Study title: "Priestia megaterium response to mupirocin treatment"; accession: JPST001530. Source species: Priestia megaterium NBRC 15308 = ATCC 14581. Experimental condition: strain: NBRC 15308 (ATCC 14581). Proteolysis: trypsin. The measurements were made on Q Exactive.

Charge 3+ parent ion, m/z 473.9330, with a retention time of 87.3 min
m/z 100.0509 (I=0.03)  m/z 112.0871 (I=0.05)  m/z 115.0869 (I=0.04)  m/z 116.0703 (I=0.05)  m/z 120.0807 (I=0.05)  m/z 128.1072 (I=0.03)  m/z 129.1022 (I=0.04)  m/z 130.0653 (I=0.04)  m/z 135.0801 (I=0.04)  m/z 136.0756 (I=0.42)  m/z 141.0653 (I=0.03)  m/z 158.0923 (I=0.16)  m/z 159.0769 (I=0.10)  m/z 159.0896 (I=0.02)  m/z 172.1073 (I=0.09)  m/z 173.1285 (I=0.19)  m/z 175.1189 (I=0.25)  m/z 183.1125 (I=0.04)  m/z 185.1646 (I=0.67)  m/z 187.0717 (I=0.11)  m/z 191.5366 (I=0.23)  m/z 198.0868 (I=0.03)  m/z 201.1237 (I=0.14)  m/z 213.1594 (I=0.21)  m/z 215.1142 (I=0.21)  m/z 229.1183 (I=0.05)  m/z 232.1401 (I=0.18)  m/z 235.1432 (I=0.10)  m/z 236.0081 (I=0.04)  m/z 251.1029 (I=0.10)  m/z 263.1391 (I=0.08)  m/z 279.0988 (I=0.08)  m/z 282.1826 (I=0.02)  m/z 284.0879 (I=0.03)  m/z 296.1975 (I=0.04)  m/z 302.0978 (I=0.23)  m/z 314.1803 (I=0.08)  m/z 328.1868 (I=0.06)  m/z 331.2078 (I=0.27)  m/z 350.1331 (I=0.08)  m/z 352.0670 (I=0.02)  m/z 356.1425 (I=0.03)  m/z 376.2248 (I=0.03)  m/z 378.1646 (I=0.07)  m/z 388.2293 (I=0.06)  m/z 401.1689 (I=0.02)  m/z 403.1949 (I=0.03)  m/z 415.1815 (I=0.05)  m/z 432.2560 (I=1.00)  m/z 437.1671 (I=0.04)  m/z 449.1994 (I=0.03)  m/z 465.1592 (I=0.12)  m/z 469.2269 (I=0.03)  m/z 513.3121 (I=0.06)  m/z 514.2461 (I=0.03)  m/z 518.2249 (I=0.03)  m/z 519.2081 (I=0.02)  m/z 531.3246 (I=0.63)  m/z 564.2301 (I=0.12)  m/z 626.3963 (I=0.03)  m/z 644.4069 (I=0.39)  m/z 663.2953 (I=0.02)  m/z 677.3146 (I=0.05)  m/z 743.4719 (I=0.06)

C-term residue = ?
It is arginine (R).

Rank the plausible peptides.
VIDADYVLVTVGR (0.99)

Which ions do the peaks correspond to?
432.2560	y4
185.1646	a2
531.3246	y5
136.0756	imm(Y)
644.4069	y6
331.2078	y3
175.1189	y1
302.0978	int DAD
215.1142	y2-NH3
213.1594	b2
173.1285	int VT-CO
232.1401	y2
158.0923	y1-NH3
201.1237	int VT
465.1592	int DADY
187.0717	int DA
235.1432	int YV-CO
251.1029	int DY-CO
159.0769	int DA-CO
263.1391	int YV
350.1331	int ADY
314.1803	y3-NH3
279.0988	int DY
378.1646	int DYV
513.3121	y5-H2O
328.1868	b3
743.4719	y7
112.0871	imm(R-NH3)
229.1183	int ID
677.3146	b6
415.1815	int IDAD
183.1125	int VT-H2O
449.1994	int ADYV
514.2461	b5
626.3963	y6-H2O
376.2248	int YVL

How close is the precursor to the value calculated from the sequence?
The calculated value is m/z 473.9329, and the resulting error is +0.2 ppm.

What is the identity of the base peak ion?
Identity of m/z 432.2560: y4 - the last 4 residues (TVGR), charge 1+.